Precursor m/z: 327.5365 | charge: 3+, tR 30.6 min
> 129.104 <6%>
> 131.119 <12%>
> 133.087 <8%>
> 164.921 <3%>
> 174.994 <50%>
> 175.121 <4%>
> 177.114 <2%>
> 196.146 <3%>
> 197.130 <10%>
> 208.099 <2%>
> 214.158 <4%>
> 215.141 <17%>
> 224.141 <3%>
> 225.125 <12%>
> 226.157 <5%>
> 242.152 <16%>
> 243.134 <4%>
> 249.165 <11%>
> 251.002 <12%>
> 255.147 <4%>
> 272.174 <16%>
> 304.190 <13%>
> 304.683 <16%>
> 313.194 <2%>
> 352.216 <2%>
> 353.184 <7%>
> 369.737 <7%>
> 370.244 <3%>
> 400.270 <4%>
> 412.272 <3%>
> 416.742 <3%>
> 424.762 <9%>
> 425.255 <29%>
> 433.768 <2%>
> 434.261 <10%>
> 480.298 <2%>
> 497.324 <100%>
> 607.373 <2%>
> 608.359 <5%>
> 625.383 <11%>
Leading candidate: LQ[Deamidated]LQPKPR, probability 95% or LQLQPKPR via the M+1 peak, probability 5%
Modified residues: deamidation on Q2 | Formula: C44H77N13O12 | Calculated monoisotopic mass: 979.5815 Da | Bonds covered: 7 of 7 | From protein: Hydroxysteroid dehydrogenase-like protein 2 (HSDL2, Q6YN16) | Protein positions: 299-306 | Protein's organism: Homo sapiens
Annotation for the first candidate: 175.121 (y1), 272.174 (y2), 400.270 (y3), 497.324 (y4), 249.165 (y4++), 625.383 (y5), 313.194 (y5++), 369.737 (y6++), 434.261 (y7++), 243.134 (b2), 255.147 (y2-NH3), 480.298 (y4-NH3), 608.359 (y5-NH3), 304.683 (y5-NH3++), 225.125 (b2-H2O), 215.141 (a2), 214.158 (internal LQ-CO), 226.157 (internal PK), 242.152 (internal LQ)

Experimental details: The biological source of the sample is Homo sapiens. Cleavage enzyme: trypsin. Tandem mass spectra were obtained by HCD.